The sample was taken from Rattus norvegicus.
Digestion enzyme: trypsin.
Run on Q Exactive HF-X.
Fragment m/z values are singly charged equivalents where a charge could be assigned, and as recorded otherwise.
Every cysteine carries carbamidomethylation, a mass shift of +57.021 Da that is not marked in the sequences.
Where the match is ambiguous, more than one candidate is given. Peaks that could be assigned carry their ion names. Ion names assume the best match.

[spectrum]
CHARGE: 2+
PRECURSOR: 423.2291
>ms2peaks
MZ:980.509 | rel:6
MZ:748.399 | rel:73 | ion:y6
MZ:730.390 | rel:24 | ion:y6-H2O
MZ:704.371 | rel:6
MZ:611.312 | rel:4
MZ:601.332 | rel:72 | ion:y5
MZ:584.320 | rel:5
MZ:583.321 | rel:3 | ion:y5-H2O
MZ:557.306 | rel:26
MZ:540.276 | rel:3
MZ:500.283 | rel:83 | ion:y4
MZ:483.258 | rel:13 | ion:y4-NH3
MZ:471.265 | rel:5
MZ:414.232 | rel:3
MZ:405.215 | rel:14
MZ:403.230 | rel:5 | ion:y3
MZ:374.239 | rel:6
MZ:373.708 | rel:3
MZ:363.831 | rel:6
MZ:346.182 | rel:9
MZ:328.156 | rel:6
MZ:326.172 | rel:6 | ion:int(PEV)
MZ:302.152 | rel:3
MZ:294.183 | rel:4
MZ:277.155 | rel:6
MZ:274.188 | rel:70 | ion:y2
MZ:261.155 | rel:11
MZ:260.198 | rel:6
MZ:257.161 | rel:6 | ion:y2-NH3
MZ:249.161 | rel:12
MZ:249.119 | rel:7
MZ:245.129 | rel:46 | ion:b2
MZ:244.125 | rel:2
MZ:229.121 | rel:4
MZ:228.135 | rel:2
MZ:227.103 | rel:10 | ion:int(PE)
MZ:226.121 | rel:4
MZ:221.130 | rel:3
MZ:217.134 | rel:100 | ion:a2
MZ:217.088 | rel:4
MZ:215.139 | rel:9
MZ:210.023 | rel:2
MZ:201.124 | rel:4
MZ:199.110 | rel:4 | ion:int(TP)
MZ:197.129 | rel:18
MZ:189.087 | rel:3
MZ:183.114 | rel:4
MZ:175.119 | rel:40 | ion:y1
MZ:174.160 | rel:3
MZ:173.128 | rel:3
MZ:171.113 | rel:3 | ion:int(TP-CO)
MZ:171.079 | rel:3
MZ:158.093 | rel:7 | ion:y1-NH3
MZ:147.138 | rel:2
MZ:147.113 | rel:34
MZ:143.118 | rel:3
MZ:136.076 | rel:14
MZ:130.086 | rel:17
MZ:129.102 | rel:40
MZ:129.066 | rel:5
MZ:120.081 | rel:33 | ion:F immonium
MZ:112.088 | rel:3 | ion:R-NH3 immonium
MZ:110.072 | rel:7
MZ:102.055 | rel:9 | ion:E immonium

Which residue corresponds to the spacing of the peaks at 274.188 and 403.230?
The two peaks differ by 129.042; this matches glutamate (E), residue mass 129.043.

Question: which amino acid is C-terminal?
Arginine, symbol R.

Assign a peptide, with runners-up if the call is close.
PFTPEVR (confidence 99%)

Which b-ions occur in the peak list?
b2.

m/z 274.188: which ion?
The peak at m/z 274.188 is y2: the last 2 residues (VR), charge 1+.